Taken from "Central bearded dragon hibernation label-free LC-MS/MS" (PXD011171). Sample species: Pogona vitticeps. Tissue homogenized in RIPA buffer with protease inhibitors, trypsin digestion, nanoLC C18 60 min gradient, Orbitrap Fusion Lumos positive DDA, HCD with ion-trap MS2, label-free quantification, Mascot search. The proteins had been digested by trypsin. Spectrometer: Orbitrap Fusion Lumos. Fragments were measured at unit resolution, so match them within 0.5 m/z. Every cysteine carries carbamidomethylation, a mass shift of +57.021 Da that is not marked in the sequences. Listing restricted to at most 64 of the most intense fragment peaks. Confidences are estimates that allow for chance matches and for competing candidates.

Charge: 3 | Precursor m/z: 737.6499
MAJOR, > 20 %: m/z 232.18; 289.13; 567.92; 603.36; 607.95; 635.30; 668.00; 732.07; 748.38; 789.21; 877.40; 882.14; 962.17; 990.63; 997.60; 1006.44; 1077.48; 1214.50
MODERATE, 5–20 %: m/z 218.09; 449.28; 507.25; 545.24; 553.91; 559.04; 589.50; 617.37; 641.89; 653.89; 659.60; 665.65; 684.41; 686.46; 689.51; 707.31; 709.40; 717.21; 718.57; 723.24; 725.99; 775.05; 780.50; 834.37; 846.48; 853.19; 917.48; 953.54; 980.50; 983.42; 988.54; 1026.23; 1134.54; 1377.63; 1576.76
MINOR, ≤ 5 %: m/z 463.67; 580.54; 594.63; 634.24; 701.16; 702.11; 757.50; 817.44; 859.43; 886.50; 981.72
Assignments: {"218.09": "b2", "232.18": "y2", "289.13": "b3", "449.28": "b4", "507.25": "y4", "567.92": "b10(2+)", "603.36": "b11(2+)", "607.95": "y10(2+)", "634.24": "b6", "635.30": "y5", "641.89": "y16(3+)", "665.65": "y17(3+)", "668.00": "b12(2+)", "684.41": "y18(3+)", "689.51": "y11(2+)", "707.31": "a7", "723.24": "b13-H2O(2+)", "748.38": "y6", "789.21": "b14(2+) or y13(2+)", "817.44": "b8-NH3", "834.37": "b8", "853.19": "b15(2+) or y14(2+)", "859.43": "y7-H2O", "877.40": "y7", "882.14": "y15(2+)", "962.17": "y16(2+)", "988.54": "y17-H2O(2+) or y8-H2O", "990.63": "b17(2+)", "997.60": "y17(2+)", "1006.44": "y8", "1026.23": "y18(2+)", "1077.48": "y9", "1134.54": "b10", "1214.50": "y10", "1377.63": "y11", "1576.76": "b14"}
ID: CGACGKTVYHAEEIQCN[Deamidated]GR
Match probability: 0.99
Modified residues: deamidation on N17; Precursor error: -1.1 ppm; Matched intensity: 73%; From protein: Cysteine and glycine-rich protein 3 (CSRP3, A0A6J0SQ70); Location: 10-28; Organism: Pogona vitticeps